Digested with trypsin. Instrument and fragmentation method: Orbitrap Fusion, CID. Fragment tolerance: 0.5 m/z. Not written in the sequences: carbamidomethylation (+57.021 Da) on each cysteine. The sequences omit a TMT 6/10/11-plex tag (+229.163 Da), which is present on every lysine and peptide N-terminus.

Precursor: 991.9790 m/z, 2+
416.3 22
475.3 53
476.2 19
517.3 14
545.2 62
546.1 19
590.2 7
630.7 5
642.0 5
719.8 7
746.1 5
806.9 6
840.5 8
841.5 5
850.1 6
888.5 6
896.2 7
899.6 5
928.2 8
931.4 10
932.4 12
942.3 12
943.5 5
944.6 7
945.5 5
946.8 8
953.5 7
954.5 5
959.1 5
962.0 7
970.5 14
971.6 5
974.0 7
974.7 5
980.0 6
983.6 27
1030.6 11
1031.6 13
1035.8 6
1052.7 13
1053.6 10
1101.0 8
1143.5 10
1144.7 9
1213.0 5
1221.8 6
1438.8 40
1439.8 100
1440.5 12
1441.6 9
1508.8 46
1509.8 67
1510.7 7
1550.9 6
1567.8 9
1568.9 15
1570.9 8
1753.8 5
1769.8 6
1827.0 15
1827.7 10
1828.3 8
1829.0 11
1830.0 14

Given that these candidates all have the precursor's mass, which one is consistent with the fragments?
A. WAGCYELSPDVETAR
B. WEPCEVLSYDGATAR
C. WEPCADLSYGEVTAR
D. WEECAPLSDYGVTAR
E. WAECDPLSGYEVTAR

Option B, WEPCEVLSYDGATAR. Per candidate, the matched b and y ions number 4 for A, 15 for B, 6 for C, 5 for D and 2 for E.

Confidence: near certain, 99%
Peak assignments: 416.3 b1; 475.3 y5; 476.2 y5 M+1; 517.3 a2; 545.2 b2; 546.1 b2 M+1; 590.2 y6; 840.5 y8; 841.5 y8 M+1; 931.4 b5; 953.5 y9; 954.5 y9 M+1; 1030.6 b6; 1052.7 y10; 1053.6 y10 M+1; 1143.5 b7; 1438.8 y13; 1508.8 b10; 1550.9 y14-17; 1567.8 y14